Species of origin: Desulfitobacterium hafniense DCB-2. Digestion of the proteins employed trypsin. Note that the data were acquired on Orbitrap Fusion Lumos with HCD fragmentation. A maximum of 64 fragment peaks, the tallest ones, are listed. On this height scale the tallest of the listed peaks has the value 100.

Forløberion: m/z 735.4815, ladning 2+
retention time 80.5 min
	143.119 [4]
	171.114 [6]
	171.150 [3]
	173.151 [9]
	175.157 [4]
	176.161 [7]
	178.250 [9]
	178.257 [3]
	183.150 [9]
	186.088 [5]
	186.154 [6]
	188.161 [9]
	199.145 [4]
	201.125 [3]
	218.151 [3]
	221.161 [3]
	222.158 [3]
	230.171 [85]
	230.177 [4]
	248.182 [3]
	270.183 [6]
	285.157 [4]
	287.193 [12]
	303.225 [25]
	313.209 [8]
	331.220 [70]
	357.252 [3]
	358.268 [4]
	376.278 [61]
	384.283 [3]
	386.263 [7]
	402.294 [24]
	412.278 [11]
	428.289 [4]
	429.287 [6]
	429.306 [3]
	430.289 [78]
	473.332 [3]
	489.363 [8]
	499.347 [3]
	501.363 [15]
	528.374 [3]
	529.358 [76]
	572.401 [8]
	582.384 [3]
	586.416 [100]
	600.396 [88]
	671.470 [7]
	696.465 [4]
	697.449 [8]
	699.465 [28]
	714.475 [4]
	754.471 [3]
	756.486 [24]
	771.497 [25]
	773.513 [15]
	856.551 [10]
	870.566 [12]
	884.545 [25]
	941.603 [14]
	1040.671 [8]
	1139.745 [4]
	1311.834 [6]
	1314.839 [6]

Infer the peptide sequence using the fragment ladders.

A precursor at m/z 735.4815 with charge 2+ means a neutral mass of 1468.948 Da.

y series, read from the C-terminus, beginning at water plus a proton (19.018):
y1 376.278: +357.260 = K(+229.16)
y2 489.363: +113.085 = L/I
y3 586.416: +97.053 = P
y4 714.475: +128.059 = Q
y5 771.497: +57.022 = G
y6 870.566: +99.069 = V
y7 941.603: +71.037 = A
y8 1040.671: +99.068 = V
y9 1139.745: +99.074 = V
Last y ion to whole peptide (MH+): 330.21 = T with the terminal +229.16

Start at 1.007 (a proton) and follow the b series from the N-terminus:
b1 331.220: +330.213 = T with the terminal +229.16
b2 430.289: +99.069 = V
b3 529.358: +99.069 = V
b4 600.396: +71.038 = A
b5 699.465: +99.069 = V
b6 756.486: +57.021 = G
b7 884.545: +128.059 = Q
Step from the last b ion to MH+ less water: 567.40 = an unread stretch

With a calculated mass of 1468.938 Da, (+229.16)-TVVAVGQPIK(+229.16) is the matched peptide. The ladders do not distinguish L from I.

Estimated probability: 99%
Identified fragments:
* 143.12 = internal VA-28
* 171.11 = internal VA
* 171.15 = internal VV-28
* 186.09 = internal GQ
* 199.15 = internal VV
* 230.17 = cleaved tag
* 270.18 = internal VVA
* 285.16 = internal VGQ
* 303.23 = a1
* 331.22 = b1
* 358.27 = y1-18
* 376.28 = y1
* 402.29 = a2
* 412.28 = b2-18
* 430.29 = b2
* 489.36 = y2
* 501.36 = a3
* 529.36 = b3
* 572.40 = a4
* 582.38 = b4-18
* 586.42 = y3
* 600.40 = b4
* 671.47 = a5
* 696.47 = y4-18
* 697.45 = y4-17
* 699.47 = b5
* 714.48 = y4
* 754.47 = y5-17
* 756.49 = b6
* 771.50 = y5
* 856.55 = a7
* 870.57 = y6
* 884.55 = b7
* 941.60 = y7
* 1040.67 = y8
* 1139.75 = y9